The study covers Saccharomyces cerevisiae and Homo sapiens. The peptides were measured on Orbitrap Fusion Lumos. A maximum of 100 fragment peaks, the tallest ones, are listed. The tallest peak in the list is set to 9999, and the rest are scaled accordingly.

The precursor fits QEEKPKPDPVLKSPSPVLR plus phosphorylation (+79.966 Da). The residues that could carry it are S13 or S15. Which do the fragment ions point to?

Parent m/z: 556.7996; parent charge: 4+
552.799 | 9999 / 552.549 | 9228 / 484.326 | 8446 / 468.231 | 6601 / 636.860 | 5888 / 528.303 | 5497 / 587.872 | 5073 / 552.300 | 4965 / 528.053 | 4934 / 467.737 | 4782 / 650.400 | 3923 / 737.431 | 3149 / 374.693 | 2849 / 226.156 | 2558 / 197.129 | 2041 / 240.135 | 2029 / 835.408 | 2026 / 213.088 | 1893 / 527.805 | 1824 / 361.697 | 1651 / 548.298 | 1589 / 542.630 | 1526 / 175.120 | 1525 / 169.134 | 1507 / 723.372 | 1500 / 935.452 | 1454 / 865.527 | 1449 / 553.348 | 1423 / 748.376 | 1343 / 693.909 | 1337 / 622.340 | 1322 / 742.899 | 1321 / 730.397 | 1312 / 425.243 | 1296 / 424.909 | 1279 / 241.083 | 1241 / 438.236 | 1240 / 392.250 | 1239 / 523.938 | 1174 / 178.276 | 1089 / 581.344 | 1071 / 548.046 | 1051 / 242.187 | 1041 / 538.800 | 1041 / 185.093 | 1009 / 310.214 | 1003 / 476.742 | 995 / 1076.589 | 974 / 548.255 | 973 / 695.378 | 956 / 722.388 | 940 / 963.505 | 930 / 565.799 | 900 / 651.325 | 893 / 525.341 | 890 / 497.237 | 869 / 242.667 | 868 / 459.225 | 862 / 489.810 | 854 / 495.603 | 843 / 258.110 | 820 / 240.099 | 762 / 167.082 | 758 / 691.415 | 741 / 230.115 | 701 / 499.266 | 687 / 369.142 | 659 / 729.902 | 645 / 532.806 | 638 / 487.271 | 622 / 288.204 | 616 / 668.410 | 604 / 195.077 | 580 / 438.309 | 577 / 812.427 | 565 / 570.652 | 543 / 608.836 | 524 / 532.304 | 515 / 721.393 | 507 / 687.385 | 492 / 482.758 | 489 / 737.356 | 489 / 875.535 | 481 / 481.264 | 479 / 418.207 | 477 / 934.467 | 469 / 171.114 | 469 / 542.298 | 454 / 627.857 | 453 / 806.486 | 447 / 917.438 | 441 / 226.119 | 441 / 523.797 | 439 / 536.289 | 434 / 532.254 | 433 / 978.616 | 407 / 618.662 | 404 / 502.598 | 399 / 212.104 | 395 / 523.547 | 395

With the modification on S15 there is a fit to y6^2 at 374.693, y5 at 651.325 and y6 at 748.376; with it on S13 there is not. Site: S15. Peptide: QEEKPKPDPVLKSPS[+79.9663]PVLR.

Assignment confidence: 99%
Assignments: 167.082: internal-SP-H2O | 169.134: internal-PV-CO | 175.120: y1 | 185.093: internal-SP | 197.129: internal-PV | 213.088: internal-PD | 226.156: internal-KP | 230.115: a2 | 240.099: b2-H2O | 241.083: b2-NH3 | 242.187: internal-LK | 242.667: y4^2 | 258.110: b2 | 288.204: y2 | 310.214: internal-PVL | 361.697: b6-H2O^2 | 369.142: b3-H2O | 374.693: y6^2 | 418.207: y7^2 | 424.909: y11^3 | 425.243: internal-DPVL | 438.236: internal-PKPD | 438.309: internal-PVLK | 467.737: b8-H2O^2 | 468.231: b8-NH3^2 | 476.742: b8^2 | 484.326: y4 | 489.810: y9-H3PO4^2 | 495.603: y13^3 | 497.237: b4-H2O | 525.341: internal-PVLKS | 532.304: precursor-H3PO4^4 | 538.800: y9^2 | 552.300: precursor-H2O^4 | 552.549: precursor-NH3^4 | 552.799: precursor-NH3^4+i | 553.348: y5-H3PO4 | 565.799: b10-H2O^2 | 570.652: y15^3 | 587.872: y11-H3PO4^2 | 622.340: b11-H2O^2 | 627.857: y11-H2O^2 | 636.860: y11^2 | 650.400: y6-H3PO4 | 651.325: y5 | 693.909: y13-H3PO4^2 | 722.388: b6-H2O | 723.372: b6-NH3 | 729.902: b13-H2O^2 | 730.397: b13-NH3^2 | 737.431: y7-H3PO4 | 742.899: y13^2 | 748.376: y6 | 806.486: y15-H3PO4^2 | 835.408: y7 | 865.527: y8-H3PO4 | 934.467: b8-H2O | 935.452: b8-NH3 | 963.505: y8 | 978.616: y9-H3PO4 | 1076.589: y9